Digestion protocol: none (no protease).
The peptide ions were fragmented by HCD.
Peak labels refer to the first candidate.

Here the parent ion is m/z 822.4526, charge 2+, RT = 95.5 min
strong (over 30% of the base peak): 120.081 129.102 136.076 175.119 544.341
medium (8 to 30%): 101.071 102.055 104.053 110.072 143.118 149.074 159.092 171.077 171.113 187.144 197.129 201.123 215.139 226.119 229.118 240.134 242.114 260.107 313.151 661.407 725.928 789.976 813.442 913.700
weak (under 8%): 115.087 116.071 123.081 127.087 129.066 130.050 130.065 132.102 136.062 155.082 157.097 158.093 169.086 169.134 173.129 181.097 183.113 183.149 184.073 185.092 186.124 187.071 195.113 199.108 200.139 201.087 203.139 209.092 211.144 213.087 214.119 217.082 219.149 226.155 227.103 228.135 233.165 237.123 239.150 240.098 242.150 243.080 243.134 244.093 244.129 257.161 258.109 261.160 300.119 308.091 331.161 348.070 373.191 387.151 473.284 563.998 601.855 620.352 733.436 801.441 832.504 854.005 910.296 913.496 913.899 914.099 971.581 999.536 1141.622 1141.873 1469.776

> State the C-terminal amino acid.
R, arginine.

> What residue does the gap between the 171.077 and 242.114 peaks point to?
Taking the difference yields 71.037, in agreement with alanine (A), residue mass 71.037.

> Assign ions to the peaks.
175.119 y1 +R | 473.284 y5 | 620.352 y6 +F | 733.436 y7 +L | 832.504 y8 +V | 544.341 y10²⁺ +VR | 601.855 y11²⁺ +D | 171.077 b2 +(ac)-AG | 242.114 b3 +A | 313.151 b4 +A | 1469.776 b15 | 158.093 y1-NH3 | 257.161 y2-NH3 | 971.581 y9-NH3 | 214.119 a3 | 813.442 p-H2O²⁺ | 242.150 int(AAV) | 387.151 int(AAED) | 102.055 imm(E) | 120.081 imm(F)

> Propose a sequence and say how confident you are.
{"(ac)-AGAAEDVRVLFGAAVR": 0.99}

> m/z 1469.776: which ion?
Identity of m/z 1469.776: b15 - the first 15 residues (AGAAEDVRVLFGAAV), charge 1+.

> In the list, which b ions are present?
b2, b3, b4 and b15.